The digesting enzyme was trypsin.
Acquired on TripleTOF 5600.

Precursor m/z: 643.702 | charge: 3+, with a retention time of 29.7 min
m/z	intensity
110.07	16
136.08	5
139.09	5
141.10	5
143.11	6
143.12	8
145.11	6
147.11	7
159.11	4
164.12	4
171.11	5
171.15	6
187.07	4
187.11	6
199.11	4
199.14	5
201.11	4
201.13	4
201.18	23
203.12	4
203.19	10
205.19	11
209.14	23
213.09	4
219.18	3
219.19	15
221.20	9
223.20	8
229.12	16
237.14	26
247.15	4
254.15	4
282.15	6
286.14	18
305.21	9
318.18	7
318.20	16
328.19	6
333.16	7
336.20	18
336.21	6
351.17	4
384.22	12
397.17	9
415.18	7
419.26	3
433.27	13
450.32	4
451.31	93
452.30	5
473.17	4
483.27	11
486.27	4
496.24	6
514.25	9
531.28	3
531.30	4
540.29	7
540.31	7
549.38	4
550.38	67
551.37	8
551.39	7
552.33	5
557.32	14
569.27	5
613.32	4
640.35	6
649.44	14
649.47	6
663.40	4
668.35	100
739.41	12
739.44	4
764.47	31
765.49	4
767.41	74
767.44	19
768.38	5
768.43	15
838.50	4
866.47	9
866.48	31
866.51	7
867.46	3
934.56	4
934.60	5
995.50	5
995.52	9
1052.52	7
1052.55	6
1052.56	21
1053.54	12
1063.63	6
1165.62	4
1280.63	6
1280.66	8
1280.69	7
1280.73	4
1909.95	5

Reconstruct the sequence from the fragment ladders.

Converting the precursor at m/z 643.702 (3+) to neutral mass gives 1928.084 Da.

y ladder as read from the C-terminus, with water plus a proton (19.018) as the base:
y1 451.31: +432.29 = K(+304.21)
y2 550.38: +99.07 = V
y3 649.44: +99.06 = V
y4 764.47: +115.03 = D
y(n) 1063.63: +299.16 = a mass that would fit L/I + W
Subtract the last y ion from the whole peptide (MH+): 865.46 = a stretch that the mass alone does not identify

Reading the b ions from the N-terminus, with a proton (1.007) as the start:
b2 237.14: +236.13 = a mass that would fit H + V
b3 336.20: +99.06 = V
b4 483.27: +147.07 = F
b5 540.29: +57.02 = G
b6 668.35: +128.06 = Q
b7 767.41: +99.06 = V
b8 866.48: +99.07 = V
b9 995.52: +129.04 = E
b10 1052.56: +57.04 = G
b12 1280.66: +228.10 = a mass that would fit D + L/I, or E + V, or M + P, or N + N
End of the b ladder to MH+ - H2O: 630.42 = a stretch that the mass alone does not identify

The complement of y 764.47 lies 113.07 from b 1052.56: L/I

Sequence with mass gaps: [236.13]VFGQVVEGLDVVK[iTRAQ8plex]. L is written for L/I.

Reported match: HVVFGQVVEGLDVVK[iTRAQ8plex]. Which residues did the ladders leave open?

The gap of 236.13 is HV, calculated 236.127.
Calculated mass 1928.104 Da; observed 1928.084 Da.

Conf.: 0.99
Peak labels:
| m/z | ion |
|---|---|
| 451.31 | y1 +K[iTRAQ8plex] |
| 550.38 | y2 +V |
| 649.44 | y3 +V |
| 764.47 | y4 +D |
| 934.60 | y6 +GL |
| 1063.63 | y7 +E |
| 237.14 | b2 +HV |
| 336.20 | b3 +V |
| 483.27 | b4 +F |
| 540.29 | b5 +G |
| 668.35 | b6 +Q |
| 767.41 | b7 +V |
| 384.22 | b7++ |
| 866.48 | b8 +V |
| 995.52 | b9 +E |
| 1052.56 | b10 +G |
| 1165.62 | b11 +L |
| 1280.66 | b12 +D |
| 318.20 | b3-H2O |
| 209.14 | a2 |
| 640.35 | a6 |
| 739.41 | a7 |
| 187.07 | internal EG |
| 199.14 | internal VV |
| 229.12 | internal VE |
| 110.07 | imm H |
| 305.21 | whole tag |